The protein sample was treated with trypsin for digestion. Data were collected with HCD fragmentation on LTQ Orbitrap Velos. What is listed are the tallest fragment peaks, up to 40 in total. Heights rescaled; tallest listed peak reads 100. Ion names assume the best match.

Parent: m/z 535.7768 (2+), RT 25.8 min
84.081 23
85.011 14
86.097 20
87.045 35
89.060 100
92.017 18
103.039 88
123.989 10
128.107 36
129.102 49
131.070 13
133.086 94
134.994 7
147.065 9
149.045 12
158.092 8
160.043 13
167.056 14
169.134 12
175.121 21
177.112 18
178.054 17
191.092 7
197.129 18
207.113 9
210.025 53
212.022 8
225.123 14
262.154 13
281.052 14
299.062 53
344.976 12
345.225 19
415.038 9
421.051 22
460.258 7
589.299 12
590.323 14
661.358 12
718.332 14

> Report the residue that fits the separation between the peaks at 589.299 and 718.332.
Here the gap is 129.033, a match for glutamate (E) with its residue mass of 129.043.

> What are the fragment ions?
m/z 84.081: immonium K-NH3
m/z 86.097: immonium L/I
m/z 158.092: y1-NH3
m/z 175.121: y1
m/z 197.129: a2
m/z 207.113: b2-H2O
m/z 225.123: b2
m/z 345.225: y3
m/z 460.258: y4
m/z 589.299: y5
m/z 718.332: y6

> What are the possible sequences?
1) [-17.0265]-QLKEEDGLR, 99%

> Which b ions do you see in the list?
b2.

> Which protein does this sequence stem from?
Vesicle-associated membrane protein-associated protein B (Vapb, Q9QY76), residues 189 to 197.